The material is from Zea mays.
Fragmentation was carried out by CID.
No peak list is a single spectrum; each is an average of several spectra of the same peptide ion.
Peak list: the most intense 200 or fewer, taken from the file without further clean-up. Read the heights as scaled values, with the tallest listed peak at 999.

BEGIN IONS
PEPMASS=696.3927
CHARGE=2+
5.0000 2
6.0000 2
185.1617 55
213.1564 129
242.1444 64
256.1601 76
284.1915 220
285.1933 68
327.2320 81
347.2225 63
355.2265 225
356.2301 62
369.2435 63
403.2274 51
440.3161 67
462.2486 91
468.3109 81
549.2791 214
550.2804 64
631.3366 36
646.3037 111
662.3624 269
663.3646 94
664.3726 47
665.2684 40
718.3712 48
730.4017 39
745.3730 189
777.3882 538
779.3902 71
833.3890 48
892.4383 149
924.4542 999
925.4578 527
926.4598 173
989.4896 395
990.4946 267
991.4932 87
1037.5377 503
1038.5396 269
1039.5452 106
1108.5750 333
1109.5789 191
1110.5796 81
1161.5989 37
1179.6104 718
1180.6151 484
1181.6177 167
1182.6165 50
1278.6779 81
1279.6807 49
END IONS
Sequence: LVAALFDLSDSLK
ID confidence: near certain
Mods: none; Molecular formula: C64H106N14O20; Calculated monoisotopic mass: 1390.7708 Da; Intensity explained: 83%; Order not shown by the fragments: S11-K13
Peak labels:
mz,ion
347.2225,y3
462.2486,y4
549.2791,y5
662.3624,y6
777.3882,y7
924.4542,y8
1037.5377,y9
1108.5750,y10
1179.6104,y11
1278.6779,y12
213.1564,b2
284.1915,b3
355.2265,b4
468.3109,b5
730.4017,b7
1161.5989,y11-18
185.1617,a2
327.2320,a4
440.3161,a5
242.1444,int. VAA
256.1601,int. AAL
403.2274,int. AALF
285.1933,b3+i
356.2301,b4+i
550.2804,y5+i
663.3646,y6+i
664.3726,y6+2i
925.4578,y8+i
926.4598,y8+2i
1038.5396,y9+i
1039.5452,y9+2i
1109.5789,y10+i
1110.5796,y10+2i
1180.6151,y11+i
1181.6177,y11+2i
1182.6165,y11+3i
1279.6807,y12+i